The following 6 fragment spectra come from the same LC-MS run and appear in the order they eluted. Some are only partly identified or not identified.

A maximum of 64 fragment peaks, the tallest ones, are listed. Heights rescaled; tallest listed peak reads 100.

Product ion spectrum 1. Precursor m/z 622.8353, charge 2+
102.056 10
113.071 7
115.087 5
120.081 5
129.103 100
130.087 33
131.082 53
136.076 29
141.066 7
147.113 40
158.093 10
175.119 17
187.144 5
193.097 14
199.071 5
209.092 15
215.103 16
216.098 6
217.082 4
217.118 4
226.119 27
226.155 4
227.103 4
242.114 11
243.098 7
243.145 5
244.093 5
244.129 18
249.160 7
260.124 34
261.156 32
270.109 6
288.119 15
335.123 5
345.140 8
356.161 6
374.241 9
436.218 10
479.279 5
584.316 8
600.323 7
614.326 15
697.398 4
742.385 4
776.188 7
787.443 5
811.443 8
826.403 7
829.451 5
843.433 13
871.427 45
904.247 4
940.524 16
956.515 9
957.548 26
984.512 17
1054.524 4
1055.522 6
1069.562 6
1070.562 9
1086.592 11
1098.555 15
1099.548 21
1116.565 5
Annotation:
- y1, 147.11
- y2, 261.16
- y3, 374.24
- y6, 787.44
- y8, 957.55
- y8 2+, 479.28
- b2, 217.08
- b3, 288.12
- b4, 345.14
- b6, 614.33
- b7, 742.39
- b8, 871.43
- b8 2+, 436.22
- b9, 984.51
- b10, 1098.56
- y1-H2O, 129.10
- y1-NH3, 130.09
- y2-H2O, 243.15
- y2-NH3, 244.13
- y8-NH3, 940.52
- b2-H2O, 199.07
- b3-H2O, 270.11
- a3, 260.12
- a8, 843.43
- a9, 956.52
- a10, 1070.56
- immonium E, 102.06
Possible peptides:
1) DTAGLRQELNK, moderate, 75%
2) something else, very low, 25%

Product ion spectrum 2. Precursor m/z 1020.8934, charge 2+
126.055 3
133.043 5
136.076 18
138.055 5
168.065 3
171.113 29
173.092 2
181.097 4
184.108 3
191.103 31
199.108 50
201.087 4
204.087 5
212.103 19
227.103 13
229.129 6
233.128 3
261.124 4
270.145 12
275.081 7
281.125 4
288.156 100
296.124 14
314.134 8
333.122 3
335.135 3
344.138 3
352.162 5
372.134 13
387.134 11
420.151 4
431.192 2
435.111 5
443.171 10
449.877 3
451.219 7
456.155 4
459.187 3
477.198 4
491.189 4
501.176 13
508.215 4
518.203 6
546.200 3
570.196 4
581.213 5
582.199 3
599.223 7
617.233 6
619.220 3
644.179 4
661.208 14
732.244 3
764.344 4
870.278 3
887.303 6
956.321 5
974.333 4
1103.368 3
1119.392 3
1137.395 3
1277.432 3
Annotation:
- y2, 191.10
- y3, 288.16
- y4, 451.22
- y7, 764.34
- b5, 546.20
- b6, 617.23
- b11, 1277.43
- y2-H2O, 173.09
- y3-H2O, 270.15
- b6-H2O, 599.22
- a5, 518.20
- internal PES-H2O, 296.12
- internal PES, 314.13
- internal PNC(cam), 372.13
- internal PEC(cam), 387.13
- internal C(cam)NC(cam), 435.11
- internal PNC(cam)A, 443.17
- internal PESY, 477.20
- internal PEC(cam)N, 501.18
- internal PEC(cam)NC(cam), 661.21
- immonium C(cam), 133.04
- immonium Y, 136.08
Possible peptides:
1) SSPNC(cam)APEC(cam)NC(cam)PESYPTA, high, 90%
Calculated mass: 2039.7659 Da
Mass error: +3.1 ppm
Bonds covered: 6 of 17

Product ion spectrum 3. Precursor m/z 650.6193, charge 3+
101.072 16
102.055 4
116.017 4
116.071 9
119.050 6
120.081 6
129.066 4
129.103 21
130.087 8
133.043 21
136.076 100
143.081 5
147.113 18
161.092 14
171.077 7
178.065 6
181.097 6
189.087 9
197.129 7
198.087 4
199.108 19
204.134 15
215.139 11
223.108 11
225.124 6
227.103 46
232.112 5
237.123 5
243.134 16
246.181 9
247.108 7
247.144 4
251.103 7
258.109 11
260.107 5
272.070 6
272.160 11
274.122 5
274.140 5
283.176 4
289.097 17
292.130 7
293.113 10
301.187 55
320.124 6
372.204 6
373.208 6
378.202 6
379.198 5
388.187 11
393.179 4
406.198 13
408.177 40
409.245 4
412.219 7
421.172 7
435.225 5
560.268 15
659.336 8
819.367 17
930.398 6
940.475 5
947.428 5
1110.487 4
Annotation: -
Possible peptides: unidentified

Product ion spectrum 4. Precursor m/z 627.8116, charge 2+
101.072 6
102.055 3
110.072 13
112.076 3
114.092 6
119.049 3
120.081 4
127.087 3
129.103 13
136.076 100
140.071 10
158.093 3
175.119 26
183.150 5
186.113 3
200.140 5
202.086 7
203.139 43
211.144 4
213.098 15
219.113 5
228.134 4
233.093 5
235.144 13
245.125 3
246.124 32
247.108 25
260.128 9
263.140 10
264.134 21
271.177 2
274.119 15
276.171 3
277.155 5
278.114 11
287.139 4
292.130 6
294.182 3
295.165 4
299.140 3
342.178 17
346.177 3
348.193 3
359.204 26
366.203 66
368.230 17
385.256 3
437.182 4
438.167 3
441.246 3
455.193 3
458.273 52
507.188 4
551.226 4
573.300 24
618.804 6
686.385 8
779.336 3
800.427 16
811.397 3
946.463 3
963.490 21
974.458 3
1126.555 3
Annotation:
- y1, 175.12
- y3, 359.20
- y4, 458.27
- y5, 573.30
- y6, 686.39
- y7, 800.43
- y8, 963.49
- y9, 1126.56
- b2, 292.13
- b3, 455.19
- y1-NH3, 158.09
- y2-NH3, 245.13
- y3-NH3, 342.18
- y4-NH3, 441.25
- y8-NH3, 946.46
- b2-H2O, 274.12
- b3-H2O, 437.18
- b3-NH3, 438.17
- b4-H2O, 551.23
- b6-H2O, 779.34
- a1, 101.07
- a2, 264.13
- parent-H2O 2+, 618.80
- internal NI-CO, 200.14
- internal NI, 228.13
- internal YN, 278.11
- immonium Y, 136.08
Possible peptides:
1) QYYNIDVPSR, very high, 99%
Calculated mass: 1253.6041 Da
Mass error: +3.7 ppm
Bonds covered: 8 of 9

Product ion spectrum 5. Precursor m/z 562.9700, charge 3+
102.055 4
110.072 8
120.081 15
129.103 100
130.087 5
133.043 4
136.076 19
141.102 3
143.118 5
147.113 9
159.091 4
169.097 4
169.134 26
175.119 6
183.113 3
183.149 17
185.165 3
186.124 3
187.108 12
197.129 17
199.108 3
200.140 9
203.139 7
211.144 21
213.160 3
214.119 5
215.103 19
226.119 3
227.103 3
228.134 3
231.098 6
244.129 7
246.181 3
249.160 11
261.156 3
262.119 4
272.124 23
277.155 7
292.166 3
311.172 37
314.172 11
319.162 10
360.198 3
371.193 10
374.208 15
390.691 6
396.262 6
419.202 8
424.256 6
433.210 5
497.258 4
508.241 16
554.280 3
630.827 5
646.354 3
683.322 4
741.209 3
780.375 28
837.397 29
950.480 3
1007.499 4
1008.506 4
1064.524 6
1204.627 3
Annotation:
- y1, 175.12
- y3, 360.20
- y4, 554.28
- y5, 683.32
- y7, 837.40
- y7 2+, 419.20
- y8, 950.48
- y9, 1064.52
- y11 2+, 630.83
- b2, 215.10
- b3, 314.17
- a2, 187.11
- immonium E, 102.06
- immonium H, 110.07
Possible peptides:
1) VDVLPVNLPGEH(cam)GQR, low, 40%
2) VDVLPVNLPGE(cam)HGQR, very low, 25%
3) VDVLPVNLGPE(cam)HGQR, very low, 10%
4) something else, very low, 25%

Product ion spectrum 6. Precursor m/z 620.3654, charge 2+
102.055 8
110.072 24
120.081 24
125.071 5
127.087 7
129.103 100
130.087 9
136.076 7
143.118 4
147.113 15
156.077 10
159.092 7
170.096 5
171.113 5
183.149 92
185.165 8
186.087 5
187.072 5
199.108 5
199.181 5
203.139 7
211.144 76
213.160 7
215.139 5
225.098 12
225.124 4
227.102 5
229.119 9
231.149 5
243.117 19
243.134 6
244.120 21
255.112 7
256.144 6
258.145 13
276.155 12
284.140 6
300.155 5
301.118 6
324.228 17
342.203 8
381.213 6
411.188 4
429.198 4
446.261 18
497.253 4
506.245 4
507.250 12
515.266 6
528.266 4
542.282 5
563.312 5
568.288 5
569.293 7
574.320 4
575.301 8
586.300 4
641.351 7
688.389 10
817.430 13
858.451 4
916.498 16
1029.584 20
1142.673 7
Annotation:
- y1, 147.11
- y2, 276.16
- y4, 446.26
- y5, 575.30
- y6, 688.39
- y7, 817.43
- y8, 916.50
- y9, 1029.58
- y10, 1142.67
- b2, 211.14
- b3, 324.23
- y1-H2O, 129.10
- y1-NH3, 130.09
- y2-H2O, 258.15
- a2, 183.15
- internal GI-CO, 143.12
- internal GI, 171.11
- internal LV-CO, 185.17
- internal EG, 187.07
- internal LV, 213.16
- internal EL-CO, 215.14
- internal EL-H2O, 225.12
- internal VE, 229.12
- internal EL, 243.13
- internal LEG, 300.16
- internal LVE, 342.20
- internal ELEG, 429.20
- immonium E, 102.06
Possible peptides:
1) PLLVELEGIEK, very high, 99%
Calculated mass: 1238.7122 Da
Mass error: +3.3 ppm
Bonds covered: 9 of 10

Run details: The sample analysed here came from Equus caballus. Sample details: material: synovial fluid; extract: ProteoMiner depleted. The digesting enzyme was trypsin. MS/MS acquired on Q Exactive.